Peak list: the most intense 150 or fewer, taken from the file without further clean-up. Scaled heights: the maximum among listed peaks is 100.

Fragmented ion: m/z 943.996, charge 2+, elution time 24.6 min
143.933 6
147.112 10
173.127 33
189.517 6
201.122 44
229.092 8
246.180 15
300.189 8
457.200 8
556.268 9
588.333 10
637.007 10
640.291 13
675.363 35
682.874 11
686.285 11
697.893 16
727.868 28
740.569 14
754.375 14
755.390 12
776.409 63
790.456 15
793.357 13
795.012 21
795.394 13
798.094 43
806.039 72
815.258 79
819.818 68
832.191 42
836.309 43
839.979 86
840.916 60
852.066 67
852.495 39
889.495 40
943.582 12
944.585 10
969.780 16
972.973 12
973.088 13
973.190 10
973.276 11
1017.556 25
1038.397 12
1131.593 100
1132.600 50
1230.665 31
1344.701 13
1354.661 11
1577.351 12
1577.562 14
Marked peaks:
- y1+, 147.11
- a2+, 173.13
- b2+, 201.12
- y2+, 246.18
- b3+, 300.19
- VENN internal, 457.20
- y5+, 588.33
- b6-NH3+, 640.29
- y6+, 675.36
- y7+, 776.41
- y8+, 889.50
- y9+, 1017.56
- y10+, 1131.59
- y10+ M+1, 1132.60
- y11+, 1230.67
- y12+, 1344.70
Proposed peptide: SIVENNVNQLTSNEVVK
Reliability: 99%
PTMs: none
Molecular formula: C79H135N23O30
Monoisotopic mass: 1885.9745 Da
Backbone bonds with an ion: 12 of 16
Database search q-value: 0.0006
Neutral mass: 1885.977 Da

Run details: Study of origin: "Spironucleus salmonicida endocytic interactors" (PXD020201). Origin (species): Spironucleus salmonicida. Conditions of this sample: extract: native anti-HA co-immunoprecipitation eluate. Peptides were generated by digestion with trypsin. Measurements were performed with Orbitrap Fusion Lumos as the instrument.